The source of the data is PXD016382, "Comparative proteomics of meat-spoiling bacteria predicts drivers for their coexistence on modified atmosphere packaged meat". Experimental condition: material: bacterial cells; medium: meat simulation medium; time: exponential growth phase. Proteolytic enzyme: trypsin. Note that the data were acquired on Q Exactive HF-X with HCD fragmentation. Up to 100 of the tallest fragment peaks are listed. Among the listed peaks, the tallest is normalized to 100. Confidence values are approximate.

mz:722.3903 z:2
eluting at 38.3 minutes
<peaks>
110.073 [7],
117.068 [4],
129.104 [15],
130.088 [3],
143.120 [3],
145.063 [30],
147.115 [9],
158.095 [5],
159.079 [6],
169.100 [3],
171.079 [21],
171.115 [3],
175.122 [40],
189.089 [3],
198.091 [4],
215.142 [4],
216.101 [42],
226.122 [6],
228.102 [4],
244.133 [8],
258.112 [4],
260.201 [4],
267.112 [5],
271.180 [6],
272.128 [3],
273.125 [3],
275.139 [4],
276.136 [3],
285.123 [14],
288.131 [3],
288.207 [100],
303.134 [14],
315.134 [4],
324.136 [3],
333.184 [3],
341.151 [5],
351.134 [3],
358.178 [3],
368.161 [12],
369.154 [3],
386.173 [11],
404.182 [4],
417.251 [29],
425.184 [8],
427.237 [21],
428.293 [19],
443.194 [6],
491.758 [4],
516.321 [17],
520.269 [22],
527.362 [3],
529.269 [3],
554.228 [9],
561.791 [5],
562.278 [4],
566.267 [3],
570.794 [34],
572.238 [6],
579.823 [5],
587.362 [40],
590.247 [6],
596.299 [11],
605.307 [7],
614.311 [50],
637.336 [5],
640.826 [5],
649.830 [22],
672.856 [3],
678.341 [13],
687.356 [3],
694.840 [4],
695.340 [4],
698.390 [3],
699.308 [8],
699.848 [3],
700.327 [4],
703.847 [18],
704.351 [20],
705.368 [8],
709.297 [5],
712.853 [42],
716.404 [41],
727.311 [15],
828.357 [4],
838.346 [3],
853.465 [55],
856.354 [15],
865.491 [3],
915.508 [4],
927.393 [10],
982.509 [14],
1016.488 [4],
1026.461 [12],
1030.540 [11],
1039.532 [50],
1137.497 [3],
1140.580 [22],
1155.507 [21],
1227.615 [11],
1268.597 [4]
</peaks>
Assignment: VADKN[+0.9840]GAMEVPAIK
Probability: 90%
Modified residues: deamidation on N5 | Theoretical neutral mass: 1442.7439 Da | Mass error: +15.3 ppm | Matched intensity: 9% | Backbone bonds with an ion: 9 of 13 | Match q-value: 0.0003 | Species: Carnobacterium divergens | Neutral mass: 1442.766 Da | Residues the ladder does not order: G6-E9, P11-A12
Assignments: y1+ +K = 147.115, y2+ +I = 260.201, y4+ +PA = 428.293, y5+ +V = 527.362, y9+ = 915.508, y10+ +N[+0.9840] = 1030.540, y11++ +K = 579.823, y12++ +D = 637.336, y13++ +A = 672.856, b2+ +VA = 171.115, b5+ +DKN[+0.9840] = 529.269, b10+ = 1016.488, y1-H2O+ = 129.104, y1-NH3+ = 130.088, b8-NH3++ = 386.173, b13-NH3++ = 640.826, a2+ = 143.120